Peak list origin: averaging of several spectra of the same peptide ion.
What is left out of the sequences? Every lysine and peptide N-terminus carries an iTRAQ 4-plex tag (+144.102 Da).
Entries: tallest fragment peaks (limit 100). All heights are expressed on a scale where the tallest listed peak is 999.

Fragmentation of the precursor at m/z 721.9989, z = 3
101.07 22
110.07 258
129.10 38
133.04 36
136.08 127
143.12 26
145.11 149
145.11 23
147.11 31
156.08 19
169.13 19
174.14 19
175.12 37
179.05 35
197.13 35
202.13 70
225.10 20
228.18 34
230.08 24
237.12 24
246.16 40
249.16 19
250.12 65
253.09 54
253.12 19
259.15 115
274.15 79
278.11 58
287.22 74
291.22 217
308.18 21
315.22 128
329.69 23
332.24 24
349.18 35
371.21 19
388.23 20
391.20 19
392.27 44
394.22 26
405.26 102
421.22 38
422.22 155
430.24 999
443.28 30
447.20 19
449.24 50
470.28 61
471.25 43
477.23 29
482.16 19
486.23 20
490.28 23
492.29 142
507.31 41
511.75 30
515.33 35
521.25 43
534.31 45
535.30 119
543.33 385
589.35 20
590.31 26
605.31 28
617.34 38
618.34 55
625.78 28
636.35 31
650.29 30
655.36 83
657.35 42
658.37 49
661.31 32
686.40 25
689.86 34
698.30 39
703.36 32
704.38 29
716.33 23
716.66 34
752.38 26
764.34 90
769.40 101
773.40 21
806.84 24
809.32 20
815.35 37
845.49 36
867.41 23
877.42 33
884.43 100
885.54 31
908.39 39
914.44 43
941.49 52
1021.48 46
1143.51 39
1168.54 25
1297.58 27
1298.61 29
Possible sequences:
* NYITYDNDHDNYSNK 99%
Elemental formula: C88[13C]6H134N24[15N]2O33
Share of listed intensity explained: 36%
Peak identities: 110.07 [immonium H], 136.08 [immonium Y], 145.11 [intact tag], 259.15 [b1], 291.22 [y1], 388.23 [y2-NH3], 394.22 [a2], 405.26 [y2], 422.22 [b2], 482.16 [int(DNDH)], 492.29 [y3], 507.31 [a3], 535.30 [b3], 618.34 [b4-H2O], 625.78 [y9++], 636.35 [b4], 655.36 [y4], 698.30 [b10++], 716.33 [precursor-NH3+++], 716.66 [precursor-NH3+++ iso1], 752.38 [y5-NH3], 769.40 [y5], 806.84 [y12-NH3++], 815.35 [y12++], 867.41 [y6-NH3], 884.43 [y6], 914.44 [b6], 1021.48 [y7], 1143.51 [b8]

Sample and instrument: The sample was obtained from Plasmodium falciparum. Precursor fragmentation: HCD.